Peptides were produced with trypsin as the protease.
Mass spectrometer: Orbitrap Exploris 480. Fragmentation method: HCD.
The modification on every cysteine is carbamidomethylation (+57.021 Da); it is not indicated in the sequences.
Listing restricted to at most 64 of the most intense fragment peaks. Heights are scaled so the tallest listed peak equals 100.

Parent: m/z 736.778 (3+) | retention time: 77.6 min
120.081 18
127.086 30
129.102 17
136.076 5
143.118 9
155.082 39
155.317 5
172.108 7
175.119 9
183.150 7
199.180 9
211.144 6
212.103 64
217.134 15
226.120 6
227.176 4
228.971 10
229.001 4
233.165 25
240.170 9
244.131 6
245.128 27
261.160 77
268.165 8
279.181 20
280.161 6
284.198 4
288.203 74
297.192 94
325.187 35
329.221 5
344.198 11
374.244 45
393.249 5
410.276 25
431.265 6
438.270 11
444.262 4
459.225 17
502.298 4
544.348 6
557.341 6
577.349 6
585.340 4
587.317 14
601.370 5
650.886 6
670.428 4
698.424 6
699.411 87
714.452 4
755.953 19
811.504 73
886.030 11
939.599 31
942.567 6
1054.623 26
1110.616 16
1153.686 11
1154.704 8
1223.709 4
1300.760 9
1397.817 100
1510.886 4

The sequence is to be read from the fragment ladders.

Precursor record: m/z 736.778 | charge 3+ | neutral mass 2207.312 Da.

y ladder (C-terminus first), start = water + proton (19.018):
y1 175.119: +156.101 = R
y2 288.203: +113.084 = L/I
y4 502.298: +214.095 = a mass that would fit D + V
y5 601.370: +99.072 = V
y6 714.452: +113.082 = L/I
y8 939.599: +225.147 = a mass that would fit K + P
y9 1054.623: +115.024 = D
y10 1153.686: +99.063 = V
y11 1300.760: +147.074 = F
y13 1510.886: +210.126 = a mass that would fit L/I + P
What remains between the final y ion and the whole peptide (MH+)? 697.43 = a gap that this step does not resolve

b series, read from the N-terminus, beginning at a proton (1.007):
b2 155.082: +154.075 = a mass that would fit G + P
b3 212.103: +57.021 = G
b4 325.187: +113.084 = L/I
b5 438.270: +113.083 = L/I
b6 585.340: +147.070 = F
b7 698.424: +113.084 = L/I
b8 811.504: +113.080 = L/I
b 1154.704: +343.200 = a gap that this step does not resolve
b 1397.817: +243.113 = a mass that would fit D + K, or G + W

The complement of y 1300.760 lies 97.06 from b 811.504: P
The complement of y 939.599 lies 128.09 from b 1397.817: K
The complement of y 714.452 lies 97.06 from b 1397.817: P

So far the sequence reads (154.075 Da)GLLFLLPFVDKPLV(214.095 Da)LR, with masses in place of the unread parts. I and L are not distinguished.

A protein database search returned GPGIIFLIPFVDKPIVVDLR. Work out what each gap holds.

Gap 154.075 -> GP (154.074)
Gap 214.095 -> VD (214.095)
Whole peptide: calculated 2207.308 Da, measured 2207.312.

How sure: confident
Peaks accounted for: b13 (1397.817), a4 (297.192), b13^2 (699.411), internal IF (261.160), y2 (288.203), b8 (811.504), b3 (212.103), internal IIF (374.244), b2 (155.082), b4 (325.187), y8 (939.599), a2 (127.086), internal PF (245.128), y9 (1054.623), internal IF-CO (233.165), a5 (410.276), y13^2 (755.953), imm(F) (120.081), internal PFVD (459.225), internal PF-CO (217.134), internal PFVDK (587.317), internal PFV (344.198), y10 (1153.686), b5 (438.270), y15^2 (886.030), internal II-CO (199.180), y11 (1300.760), y1 (175.119), b11 (1154.704), internal PGI (268.165), internal IP-CO (183.150), internal GIIF (431.265), internal IP (211.144), a6 (557.341), y16^2 (942.567), internal DK (244.131), y11^2 (650.886), b7 (698.424), y10^2 (577.349), y5 (601.370), y13 (1510.886), b6 (585.340), internal GII (284.198), a7 (670.428), internal II (227.176), y4 (502.298), y6 (714.452)